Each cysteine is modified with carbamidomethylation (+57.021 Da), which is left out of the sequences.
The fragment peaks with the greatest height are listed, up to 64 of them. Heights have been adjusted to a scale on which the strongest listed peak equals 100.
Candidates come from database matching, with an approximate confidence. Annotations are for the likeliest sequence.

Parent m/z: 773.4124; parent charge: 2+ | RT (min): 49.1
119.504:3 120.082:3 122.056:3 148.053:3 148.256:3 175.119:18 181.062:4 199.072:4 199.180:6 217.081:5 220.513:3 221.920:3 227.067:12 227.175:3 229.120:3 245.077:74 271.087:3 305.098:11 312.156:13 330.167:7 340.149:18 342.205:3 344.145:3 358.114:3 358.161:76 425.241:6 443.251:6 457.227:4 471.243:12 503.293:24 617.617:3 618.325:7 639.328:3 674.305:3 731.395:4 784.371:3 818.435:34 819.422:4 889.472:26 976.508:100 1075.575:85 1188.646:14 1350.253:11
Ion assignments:
ion	m/z
y_1 +R	175.12
y_4 +QTV	503.29
y_5 +D	618.33
y_6 +L	731.40
y_7 +S	818.44
y_8 +A	889.47
y_9 +S	976.51
y_10 +V	1075.58
y_11 +I	1188.65
b_2 +ED	245.08
b_3 +L	358.16
b_4 +I	471.24
b_2-H2O	227.07
b_3-H2O	340.15
b_6-H2O	639.33
a_2	217.08
a_3	330.17
a_4	443.25
int(LI-CO)	199.18
int(LI)	227.18
int(DL)	229.12
int(DLI)	342.21
Peptide call: EDLIVSASLDQTVR (prob. 99%)
Elemental formula: C65H112N18O25
Calculated mass: 1544.8046 Da
Error: +3.6 ppm
Backbone bonds with an ion: 10 of 13
From protein: Coatomer subunit alpha (SMACR_03535, A0A8S8ZZB5)
Taxon: Sordaria macrospora
Residues the ladder does not order: E1-D2, Q11-V13

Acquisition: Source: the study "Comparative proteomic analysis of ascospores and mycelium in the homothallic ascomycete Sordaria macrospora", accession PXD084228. Species: Sordaria macrospora. Experimental condition: genotype: wild type; medium: SWG medium. The peptides come from proteins digested with trypsin. Instrument and fragmentation method: Q Exactive HF, HCD.